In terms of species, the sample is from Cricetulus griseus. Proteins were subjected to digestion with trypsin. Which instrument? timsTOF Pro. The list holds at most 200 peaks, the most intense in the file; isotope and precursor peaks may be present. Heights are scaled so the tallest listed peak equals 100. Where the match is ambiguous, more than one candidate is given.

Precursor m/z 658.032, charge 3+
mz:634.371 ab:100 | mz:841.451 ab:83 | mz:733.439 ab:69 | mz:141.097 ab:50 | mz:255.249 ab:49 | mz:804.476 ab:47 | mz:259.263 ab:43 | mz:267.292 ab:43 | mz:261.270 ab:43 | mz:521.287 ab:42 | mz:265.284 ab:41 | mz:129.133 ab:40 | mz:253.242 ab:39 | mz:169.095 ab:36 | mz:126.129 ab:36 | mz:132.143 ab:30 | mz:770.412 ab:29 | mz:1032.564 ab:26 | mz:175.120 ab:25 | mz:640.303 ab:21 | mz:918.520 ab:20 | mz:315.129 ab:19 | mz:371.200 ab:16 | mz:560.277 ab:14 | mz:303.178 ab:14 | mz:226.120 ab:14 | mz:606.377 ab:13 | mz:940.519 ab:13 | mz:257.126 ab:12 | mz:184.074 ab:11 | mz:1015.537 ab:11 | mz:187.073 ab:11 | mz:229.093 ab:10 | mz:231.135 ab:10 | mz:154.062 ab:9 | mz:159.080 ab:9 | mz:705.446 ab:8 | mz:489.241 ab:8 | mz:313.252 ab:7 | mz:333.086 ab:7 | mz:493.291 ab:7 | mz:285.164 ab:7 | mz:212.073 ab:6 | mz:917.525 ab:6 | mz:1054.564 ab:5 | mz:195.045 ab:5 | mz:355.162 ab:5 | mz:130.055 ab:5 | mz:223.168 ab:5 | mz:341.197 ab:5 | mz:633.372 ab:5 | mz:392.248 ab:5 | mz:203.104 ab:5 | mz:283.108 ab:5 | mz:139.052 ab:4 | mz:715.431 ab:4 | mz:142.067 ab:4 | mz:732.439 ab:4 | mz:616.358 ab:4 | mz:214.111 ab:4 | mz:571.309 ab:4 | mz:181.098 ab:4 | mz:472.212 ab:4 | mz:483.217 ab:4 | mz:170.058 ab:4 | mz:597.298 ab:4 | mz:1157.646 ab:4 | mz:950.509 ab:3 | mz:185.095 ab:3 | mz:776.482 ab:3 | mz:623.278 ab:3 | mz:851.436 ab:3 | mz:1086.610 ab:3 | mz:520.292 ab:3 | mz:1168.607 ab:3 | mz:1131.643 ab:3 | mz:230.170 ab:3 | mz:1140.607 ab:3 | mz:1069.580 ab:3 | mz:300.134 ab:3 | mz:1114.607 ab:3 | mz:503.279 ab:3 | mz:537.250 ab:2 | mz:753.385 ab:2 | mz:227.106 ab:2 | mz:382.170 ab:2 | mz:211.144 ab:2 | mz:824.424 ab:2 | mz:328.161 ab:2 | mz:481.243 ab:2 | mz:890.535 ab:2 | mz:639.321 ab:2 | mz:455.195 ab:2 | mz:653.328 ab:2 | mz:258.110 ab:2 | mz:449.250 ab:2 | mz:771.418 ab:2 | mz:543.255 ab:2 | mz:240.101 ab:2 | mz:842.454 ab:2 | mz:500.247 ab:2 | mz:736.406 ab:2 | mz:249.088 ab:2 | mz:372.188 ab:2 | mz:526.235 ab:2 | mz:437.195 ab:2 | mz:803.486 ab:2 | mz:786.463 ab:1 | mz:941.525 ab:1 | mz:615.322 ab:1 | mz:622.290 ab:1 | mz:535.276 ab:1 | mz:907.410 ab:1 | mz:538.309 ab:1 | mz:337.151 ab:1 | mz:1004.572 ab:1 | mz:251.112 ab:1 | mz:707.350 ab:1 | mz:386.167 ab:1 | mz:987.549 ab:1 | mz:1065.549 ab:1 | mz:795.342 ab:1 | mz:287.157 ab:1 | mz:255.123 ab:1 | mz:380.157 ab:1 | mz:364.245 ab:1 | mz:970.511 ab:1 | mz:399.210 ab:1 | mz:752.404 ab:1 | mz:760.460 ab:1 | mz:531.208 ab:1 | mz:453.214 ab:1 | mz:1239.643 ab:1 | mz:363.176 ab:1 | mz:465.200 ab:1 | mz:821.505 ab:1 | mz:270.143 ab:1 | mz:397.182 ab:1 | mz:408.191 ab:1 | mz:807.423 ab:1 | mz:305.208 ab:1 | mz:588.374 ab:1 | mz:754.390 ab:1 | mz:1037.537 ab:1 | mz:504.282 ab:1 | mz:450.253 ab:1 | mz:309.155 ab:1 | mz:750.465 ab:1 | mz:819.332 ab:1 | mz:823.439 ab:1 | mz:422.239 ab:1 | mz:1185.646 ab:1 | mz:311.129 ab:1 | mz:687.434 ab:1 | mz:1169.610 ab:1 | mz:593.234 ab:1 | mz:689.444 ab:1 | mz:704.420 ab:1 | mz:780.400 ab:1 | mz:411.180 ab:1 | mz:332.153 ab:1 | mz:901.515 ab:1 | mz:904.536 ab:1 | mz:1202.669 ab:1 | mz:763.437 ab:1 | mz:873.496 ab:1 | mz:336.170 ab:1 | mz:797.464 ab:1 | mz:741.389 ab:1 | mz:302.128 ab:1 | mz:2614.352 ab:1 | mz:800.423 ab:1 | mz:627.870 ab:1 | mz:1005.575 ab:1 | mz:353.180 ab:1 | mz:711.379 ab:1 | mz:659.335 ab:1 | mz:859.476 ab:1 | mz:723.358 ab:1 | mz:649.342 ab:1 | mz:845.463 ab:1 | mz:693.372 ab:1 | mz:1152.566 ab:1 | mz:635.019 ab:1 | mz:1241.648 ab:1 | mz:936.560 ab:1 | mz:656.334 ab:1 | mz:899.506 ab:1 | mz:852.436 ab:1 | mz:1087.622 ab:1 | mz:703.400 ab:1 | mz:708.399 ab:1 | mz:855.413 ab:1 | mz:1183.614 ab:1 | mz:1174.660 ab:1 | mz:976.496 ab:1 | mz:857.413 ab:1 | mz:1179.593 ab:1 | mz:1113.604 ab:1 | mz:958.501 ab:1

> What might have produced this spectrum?
(tmtpro)-SELVANNVALPAGEQR
Match confidence: high

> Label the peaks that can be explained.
{"175.120": "y1", "303.178": "y2", "489.241": "y4", "560.277": "y5", "770.412": "y7", "841.451": "y8", "940.519": "y9", "1054.564": "y10", "1168.607": "y11", "1239.643": "y12", "392.248": "b1", "521.287": "b2", "634.371": "b3", "733.439": "b4", "804.476": "b5", "918.520": "b6", "1032.564": "b7", "1131.643": "b8", "1202.669": "b9", "285.164": "y2-H2O", "472.212": "y4-NH3", "543.255": "y5-NH3", "639.321": "y6-H2O", "640.303": "y6-NH3", "752.404": "y7-H2O", "753.385": "y7-NH3", "823.439": "y8-H2O", "824.424": "y8-NH3", "1037.537": "y10-NH3", "503.279": "b2-H2O", "616.358": "b3-H2O", "715.431": "b4-H2O", "786.463": "b5-H2O", "1015.537": "b7-NH3", "1114.607": "b8-NH3", "1185.646": "b9-NH3", "493.291": "a2", "606.377": "a3", "705.446": "a4", "776.482": "a5", "1004.572": "a7", "169.095": "int. PA", "187.073": "int. GE", "211.144": "int. LP", "226.120": "int. PAG", "229.093": "int. NN", "258.110": "int. EQ", "315.129": "int. GEQ", "328.161": "int. NNV", "355.162": "int. PAGE", "386.167": "int. AGEQ", "483.217": "int. PAGEQ", "126.129": "reporter ion", "129.133": "reporter ion", "132.143": "reporter ion", "504.282": "b2-H2O M+1", "754.390": "y7-NH3 M+1", "771.418": "y7 M+1", "842.454": "y8 M+1", "941.525": "y9 M+1", "1005.575": "a7 M+1", "1169.610": "y11 M+1"}

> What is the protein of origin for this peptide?
Lamina-associated polypeptide 2, isoforms beta/delta/epsilon/gamma (H671_1g3499, A0A061ILB0), residues 18 to 33; the same sequence is also encoded elsewhere (other genes: 1).

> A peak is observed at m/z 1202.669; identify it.
That peak, m/z 1202.669, is b9: the first 9 residues (SELVANNVA), charge 1+.

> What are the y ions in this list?
y1, y2, y4, y5, y7, y8, y9, y10, y11 and y12.